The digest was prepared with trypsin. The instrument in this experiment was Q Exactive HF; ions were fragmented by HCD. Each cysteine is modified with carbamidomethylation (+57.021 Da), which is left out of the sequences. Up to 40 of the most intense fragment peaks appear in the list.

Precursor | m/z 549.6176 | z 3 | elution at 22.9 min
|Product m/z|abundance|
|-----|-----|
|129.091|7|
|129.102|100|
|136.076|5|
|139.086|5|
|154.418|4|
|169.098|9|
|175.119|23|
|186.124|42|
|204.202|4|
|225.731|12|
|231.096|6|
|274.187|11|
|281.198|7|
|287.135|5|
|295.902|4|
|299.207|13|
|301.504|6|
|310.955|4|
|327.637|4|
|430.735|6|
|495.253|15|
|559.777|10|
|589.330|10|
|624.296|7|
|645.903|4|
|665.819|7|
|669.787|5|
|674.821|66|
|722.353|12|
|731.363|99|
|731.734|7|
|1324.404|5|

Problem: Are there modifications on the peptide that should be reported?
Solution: No, there is none to report.

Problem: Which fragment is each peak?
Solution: 175.12 is y_1 +R, 589.33 is y_5, 430.74 is y_7^2+ +RD, 495.25 is y_8^2+ +E, 559.78 is y_9^2+ +E, 624.30 is y_10^2+ +E, 674.82 is y_11^2+ +T, 731.36 is y_12^2+ +I, 186.12 is b_2 +GK, 299.21 is b_3 +I, 287.14 is y_2-NH3, 665.82 is y_11-H2O^2+, 722.35 is y_12-H2O^2+, 169.10 is b_2-NH3, 281.20 is b_3-H2O, 231.10 is internal TE

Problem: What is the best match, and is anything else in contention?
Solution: GKITEEERDATLER
Assignment confidence: firm, 99%

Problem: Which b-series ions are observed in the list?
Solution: b2 and b3.

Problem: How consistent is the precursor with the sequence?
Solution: Theoretical m/z = 549.6163, thus error = +2.3 ppm.

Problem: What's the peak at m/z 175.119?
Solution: The ion observed at m/z 175.119 is y_1. It represents the last residue (R), charge 1+.

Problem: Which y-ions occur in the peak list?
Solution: y1, y5, y7, y8, y9, y10, y11 and y12.